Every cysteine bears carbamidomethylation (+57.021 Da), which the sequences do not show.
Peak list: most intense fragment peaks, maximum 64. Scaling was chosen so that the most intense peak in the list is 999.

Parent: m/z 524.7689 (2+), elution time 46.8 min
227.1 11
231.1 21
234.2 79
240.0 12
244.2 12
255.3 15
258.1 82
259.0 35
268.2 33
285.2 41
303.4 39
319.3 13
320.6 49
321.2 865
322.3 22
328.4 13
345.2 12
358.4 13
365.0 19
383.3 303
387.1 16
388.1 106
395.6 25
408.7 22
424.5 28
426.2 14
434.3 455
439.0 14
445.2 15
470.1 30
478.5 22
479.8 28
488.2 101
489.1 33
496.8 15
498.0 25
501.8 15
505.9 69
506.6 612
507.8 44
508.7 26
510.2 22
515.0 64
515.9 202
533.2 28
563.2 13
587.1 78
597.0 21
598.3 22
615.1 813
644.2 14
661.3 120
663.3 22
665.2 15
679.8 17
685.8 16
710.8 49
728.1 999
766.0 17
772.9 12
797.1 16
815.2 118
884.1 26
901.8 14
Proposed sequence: [Gln->pyro-Glu]-QFEQVLSSK (prob. 0.99)
PTMs: cyclisation to pyroglutamate on the N-terminus | Molecular formula: C47H73N11O16 | Share of listed intensity explained: 66% | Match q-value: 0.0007 | Residues the ladder does not order: Q1-F2, S8-K9
Explained peaks: 231.1 is a2; 234.2 is y2; 258.1 is y5-H2O++; 321.2 is y3; 388.1 is b3; 395.6 is y7++; 434.3 is y4; 488.2 is a4; 498.0 is b4-H2O; 515.9 is prec-H2O++; 533.2 is y5; 598.3 is b5-NH3; 615.1 is b5; 661.3 is y6; 728.1 is b6; 815.2 is b7

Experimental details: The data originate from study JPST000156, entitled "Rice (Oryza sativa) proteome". The sample analysed here came from Oryza sativa. Recorded for this sample: material: undifferentiated cultured cells; extract: tryptic digest; fraction: SCX flow-through. Digestion was done with trypsin. Fragmentation: CID; instrument: LTQ Orbitrap. Low-resolution MS/MS; allow 0.5 m/z on fragment masses.